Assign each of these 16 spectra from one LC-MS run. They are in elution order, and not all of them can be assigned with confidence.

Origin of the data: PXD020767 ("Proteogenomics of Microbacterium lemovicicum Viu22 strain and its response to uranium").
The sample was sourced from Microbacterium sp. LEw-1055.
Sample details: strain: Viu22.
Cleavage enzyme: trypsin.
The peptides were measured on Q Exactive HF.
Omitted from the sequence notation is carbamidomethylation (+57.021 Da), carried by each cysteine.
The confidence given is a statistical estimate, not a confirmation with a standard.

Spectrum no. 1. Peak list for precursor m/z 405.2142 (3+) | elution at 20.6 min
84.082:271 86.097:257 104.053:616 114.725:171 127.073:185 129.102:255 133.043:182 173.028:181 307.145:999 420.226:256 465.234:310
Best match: RHGNVMVICK
P(correct): 90%
Mods: only the fixed ones | Calculated monoisotopic mass: 1212.6220 Da | Explained intensity: 85%
Fragment matches:
  84.082 immonium K-NH3
  86.097 immonium L/I
  104.053 immonium M
  129.102 y1-H2O
  133.043 immonium C(cam)
  307.145 y2
  420.226 y3
  465.234 b4

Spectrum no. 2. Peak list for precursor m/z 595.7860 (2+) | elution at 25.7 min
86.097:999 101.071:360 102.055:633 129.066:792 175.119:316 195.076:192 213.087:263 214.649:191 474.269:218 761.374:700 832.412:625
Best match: GAETASAEEVAR
P(correct): 90%
Mods: none | Calculated monoisotopic mass: 1189.5575 Da | Explained intensity: 69%
Fragment matches:
  101.071 a2
  102.055 immonium E
  129.066 b2
  175.119 y1
  474.269 y4
  761.374 y7
  832.412 y8

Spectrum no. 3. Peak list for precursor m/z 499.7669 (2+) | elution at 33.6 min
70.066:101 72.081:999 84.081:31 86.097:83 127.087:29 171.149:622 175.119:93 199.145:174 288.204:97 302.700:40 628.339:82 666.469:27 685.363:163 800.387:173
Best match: VVDGPGGEIR
P(correct): 99%
Mods: none | Calculated monoisotopic mass: 997.5193 Da | Explained intensity: 95%
Fragment matches:
  70.066 immonium P
  72.081 immonium V
  86.097 immonium L/I
  171.149 a2
  175.119 y1
  199.145 b2
  288.204 y2
  628.339 y6
  685.363 y7
  800.387 y8

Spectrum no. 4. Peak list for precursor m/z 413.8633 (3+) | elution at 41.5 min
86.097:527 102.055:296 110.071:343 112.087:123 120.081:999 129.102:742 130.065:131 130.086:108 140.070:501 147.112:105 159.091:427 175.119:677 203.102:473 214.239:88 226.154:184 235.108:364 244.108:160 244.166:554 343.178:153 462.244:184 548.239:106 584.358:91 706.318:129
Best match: TEFREDTWR
P(correct): 90%
Mods: none | Calculated monoisotopic mass: 1238.5680 Da | Explained intensity: 44%
Fragment matches:
  102.055 immonium E
  112.087 immonium R-NH3
  120.081 immonium F
  159.091 immonium W
  175.119 y1
  203.102 a2
  462.244 y3
  706.318 y5

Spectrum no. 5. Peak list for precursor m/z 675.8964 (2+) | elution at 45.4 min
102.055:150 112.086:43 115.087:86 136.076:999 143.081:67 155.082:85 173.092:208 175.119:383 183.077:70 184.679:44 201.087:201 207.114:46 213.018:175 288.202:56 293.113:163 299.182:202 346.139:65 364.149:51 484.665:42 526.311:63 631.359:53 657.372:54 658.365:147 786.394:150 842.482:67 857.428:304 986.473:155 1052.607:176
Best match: AARPLPTVEQIR
P(correct): 90%
Mods: none | Calculated monoisotopic mass: 1349.7779 Da | Explained intensity: 27%
Fragment matches:
  102.055 immonium E
  112.086 immonium R-NH3
  115.087 a2
  143.081 b2
  175.119 y1
  288.202 y2
  299.182 b3
  1052.607 y9
Looks chimeric with: EAYEAMETHLR (2+), giving b2 201.087, b3 364.149, y4 526.311, y6 786.394, y7 857.428, y8 986.473

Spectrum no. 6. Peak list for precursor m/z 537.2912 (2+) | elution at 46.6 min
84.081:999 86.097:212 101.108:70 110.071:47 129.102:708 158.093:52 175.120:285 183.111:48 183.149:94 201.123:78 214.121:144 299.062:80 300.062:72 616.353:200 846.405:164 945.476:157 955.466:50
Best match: KVDDALWAR
P(correct): 99%
Mods: none | Calculated monoisotopic mass: 1072.5665 Da | Explained intensity: 62%
Fragment matches:
  84.081 immonium K-NH3
  86.097 immonium L/I
  101.108 a1
  158.093 y1-NH3
  175.120 y1
  616.353 y5
  846.405 y7
  945.476 y8

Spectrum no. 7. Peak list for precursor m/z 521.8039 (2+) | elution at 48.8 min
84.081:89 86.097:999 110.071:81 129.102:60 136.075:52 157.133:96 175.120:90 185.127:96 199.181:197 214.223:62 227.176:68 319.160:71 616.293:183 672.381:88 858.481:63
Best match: IASVNVNGIR
P(correct): 90%
Mods: none | Calculated monoisotopic mass: 1041.5931 Da | Explained intensity: 62%
Fragment matches:
  86.097 immonium L/I
  157.133 a2
  175.120 y1
  185.127 b2
  672.381 y6
  858.481 y8

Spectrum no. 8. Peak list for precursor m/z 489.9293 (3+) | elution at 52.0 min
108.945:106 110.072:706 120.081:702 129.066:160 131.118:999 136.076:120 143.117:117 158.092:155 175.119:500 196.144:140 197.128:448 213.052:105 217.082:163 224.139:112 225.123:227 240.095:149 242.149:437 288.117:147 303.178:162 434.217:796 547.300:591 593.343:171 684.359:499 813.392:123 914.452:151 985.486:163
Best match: LQQLATEHLMGAR
P(correct): 99%
Mods: none | Calculated monoisotopic mass: 1466.7664 Da | Explained intensity: 57%
Fragment matches:
  110.072 immonium H
  129.066 int GA
  158.092 y1-NH3
  175.119 y1
  224.139 b2-H2O
  225.123 b2-NH3
  242.149 b2
  303.178 y3
  434.217 y4
  547.300 y5
  684.359 y6
  914.452 y8
  985.486 y9

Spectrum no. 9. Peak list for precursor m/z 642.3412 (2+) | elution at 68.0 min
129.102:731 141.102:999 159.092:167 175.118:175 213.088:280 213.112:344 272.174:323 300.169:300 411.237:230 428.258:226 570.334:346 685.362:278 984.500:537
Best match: IWEAVDAAPGVR
P(correct): 90%
Mods: none | Calculated monoisotopic mass: 1282.6670 Da | Explained intensity: 52%
Fragment matches:
  159.092 immonium W
  175.118 y1
  272.174 a2
  300.169 b2
  411.237 y4-NH3
  428.258 y4
  570.334 y6
  685.362 y7
  984.500 y10

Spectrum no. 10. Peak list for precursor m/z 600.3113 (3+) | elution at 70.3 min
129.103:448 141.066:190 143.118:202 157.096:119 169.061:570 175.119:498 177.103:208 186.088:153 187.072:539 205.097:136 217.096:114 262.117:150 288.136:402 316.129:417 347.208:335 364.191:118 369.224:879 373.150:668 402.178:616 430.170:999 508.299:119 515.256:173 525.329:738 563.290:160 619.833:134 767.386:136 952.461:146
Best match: EGFGGILGVGQGSDRPPR
P(correct): 90%
Mods: none | Calculated monoisotopic mass: 1797.9122 Da | Explained intensity: 78%
Fragment matches:
  129.103 int GV-CO
  157.096 int GV
  169.061 b2-H2O
  175.119 y1
  177.103 int GF-CO
  186.088 int GQ
  187.072 b2
  205.097 int GF
  262.117 int GFG
  316.129 b3-H2O
  364.191 y6(2+)
  369.224 y3
  373.150 b4-H2O
  430.170 b5-H2O
  508.299 y4-NH3
  525.329 y4
  563.290 y11(2+)
  619.833 y12(2+)
  767.386 y7-NH3
  952.461 y9-NH3

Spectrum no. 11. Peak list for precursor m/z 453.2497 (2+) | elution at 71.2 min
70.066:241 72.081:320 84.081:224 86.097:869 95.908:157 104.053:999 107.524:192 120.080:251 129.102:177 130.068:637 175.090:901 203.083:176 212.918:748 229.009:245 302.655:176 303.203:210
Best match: MALTWGVK
P(correct): 85%
Not ruled out: none of these (15%)
Mods: none | Calculated monoisotopic mass: 904.4841 Da | Explained intensity: 59%
Fragment matches:
  72.081 immonium V
  84.081 immonium K-NH3
  86.097 immonium L/I
  104.053 immonium M
  129.102 y1-H2O
  175.090 a2
  203.083 b2
  303.203 y3

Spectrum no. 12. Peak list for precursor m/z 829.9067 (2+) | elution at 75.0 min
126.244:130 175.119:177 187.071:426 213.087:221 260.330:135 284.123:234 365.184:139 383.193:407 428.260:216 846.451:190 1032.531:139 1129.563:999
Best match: EGITEPADISSMPGVR
P(correct): 90%
Mods: none | Calculated monoisotopic mass: 1657.7981 Da | Explained intensity: 82%
Fragment matches:
  175.119 y1
  187.071 b2
  284.123 int PAD
  383.193 b4-H2O
  428.260 y4
  846.451 y8
  1032.531 y10
  1129.563 y11

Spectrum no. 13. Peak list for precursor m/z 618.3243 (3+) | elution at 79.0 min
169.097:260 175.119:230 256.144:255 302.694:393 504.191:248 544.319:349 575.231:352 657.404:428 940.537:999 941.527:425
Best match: HDGGHAPAAVPWLGALGAR
P(correct): 90%
Mods: none | Calculated monoisotopic mass: 1851.9492 Da | Explained intensity: 73%
Fragment matches:
  169.097 int AP
  175.119 y1
  504.191 b5
  544.319 y6
  575.231 b6
  657.404 y7
  940.537 y9

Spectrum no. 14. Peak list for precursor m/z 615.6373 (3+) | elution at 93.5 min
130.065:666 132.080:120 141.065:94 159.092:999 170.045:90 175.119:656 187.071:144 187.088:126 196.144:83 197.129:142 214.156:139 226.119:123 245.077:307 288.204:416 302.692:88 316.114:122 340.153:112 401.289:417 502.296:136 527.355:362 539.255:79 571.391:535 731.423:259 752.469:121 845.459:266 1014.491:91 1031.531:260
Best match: QLDEAWAGENCGLLLR
P(correct): 90%
Mods: only the fixed ones | Calculated monoisotopic mass: 1843.8887 Da | Explained intensity: 67%
Fragment matches:
  159.092 immonium W
  175.119 y1
  187.071 int GE
  214.156 a2
  245.077 int DE
  288.204 y2
  316.114 int DEA
  340.153 b3-NH3
  401.289 y3
  571.391 y5
  731.423 y6
  845.459 y7
  1031.531 y9

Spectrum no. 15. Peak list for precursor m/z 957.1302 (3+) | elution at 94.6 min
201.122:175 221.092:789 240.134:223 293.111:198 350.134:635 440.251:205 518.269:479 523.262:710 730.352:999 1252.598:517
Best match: GYEVEPAASLLPAGFDPRPGDPDNSAAR
P(correct): 60%
Not ruled out: none of these (40%)
Fragment matches:
  201.122 int SL
  221.092 b2
  240.134 int PAA
  293.111 int YE
  350.134 b3
  440.251 int PAASL
  518.269 y5
  523.262 int PRPGD
  730.352 y7
  1252.598 y12

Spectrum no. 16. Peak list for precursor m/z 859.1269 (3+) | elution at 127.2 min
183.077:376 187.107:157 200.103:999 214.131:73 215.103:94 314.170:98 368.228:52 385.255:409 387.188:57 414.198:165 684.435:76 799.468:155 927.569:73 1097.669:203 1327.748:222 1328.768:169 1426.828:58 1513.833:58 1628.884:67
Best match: AQVDVYSLADSVTEGLKDVTVPLR
P(correct): 90%
Mods: none | Calculated monoisotopic mass: 2574.3541 Da | Explained intensity: 92%
Fragment matches:
  183.077 b2-NH3
  187.107 int SV
  200.103 b2
  215.103 int VD
  314.170 int VDV
  368.228 y3-NH3
  385.255 y3
  387.188 int SLAD
  414.198 b4
  684.435 y6
  799.468 y7
  927.569 y8
  1097.669 y10
  1327.748 y12
  1426.828 y13
  1628.884 y15